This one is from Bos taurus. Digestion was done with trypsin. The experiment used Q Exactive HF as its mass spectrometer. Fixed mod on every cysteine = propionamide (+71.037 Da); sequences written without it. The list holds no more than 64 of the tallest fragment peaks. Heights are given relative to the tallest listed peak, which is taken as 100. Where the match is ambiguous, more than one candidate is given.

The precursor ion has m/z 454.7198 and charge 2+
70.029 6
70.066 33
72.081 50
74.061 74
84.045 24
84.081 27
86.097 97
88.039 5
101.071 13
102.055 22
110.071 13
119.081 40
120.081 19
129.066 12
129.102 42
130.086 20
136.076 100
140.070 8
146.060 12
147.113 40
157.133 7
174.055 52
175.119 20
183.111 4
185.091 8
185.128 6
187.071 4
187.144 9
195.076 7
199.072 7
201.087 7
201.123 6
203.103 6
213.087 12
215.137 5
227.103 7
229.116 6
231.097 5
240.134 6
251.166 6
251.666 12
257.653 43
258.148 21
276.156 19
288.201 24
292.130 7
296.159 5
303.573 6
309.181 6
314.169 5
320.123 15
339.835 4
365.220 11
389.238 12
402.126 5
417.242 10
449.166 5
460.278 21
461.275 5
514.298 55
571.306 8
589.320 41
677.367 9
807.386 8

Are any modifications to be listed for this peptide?
Yep: dioxidation on W2.

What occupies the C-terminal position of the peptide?
K, that is, lysine.

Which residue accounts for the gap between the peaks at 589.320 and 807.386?
gap=218.066; residue=tryptophan (W) with dioxidation; residue mass=218.069

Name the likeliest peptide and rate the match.
TW[Dioxidation]EALEK
P(correct): 90%

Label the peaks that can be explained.
a1+ = 74.061, immonium E-H2O = 84.045, immonium K-NH3 = 84.081, immonium L/I = 86.097, immonium E = 102.055, y1-H2O+ = 129.102, y1-NH3+ = 130.086, y1+ = 147.113, y2-H2O+ = 258.148, y2+ = 276.156, a2+ = 292.130, internal-EAL-H2O = 296.159, internal-EAL = 314.169, b2+ = 320.123, y3+ = 389.238, b3+ = 449.166, y4+ = 460.278, y5-H2O+ = 571.306, y5+ = 589.320, y6+ = 807.386

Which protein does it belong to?
Prostaglandin F synthase 1 (P05980), residues 147 to 153 (not unique: other genes encoding it, 19).

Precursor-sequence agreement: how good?
The theoretical m/z is 454.7216, which gives an error of -4.0 ppm.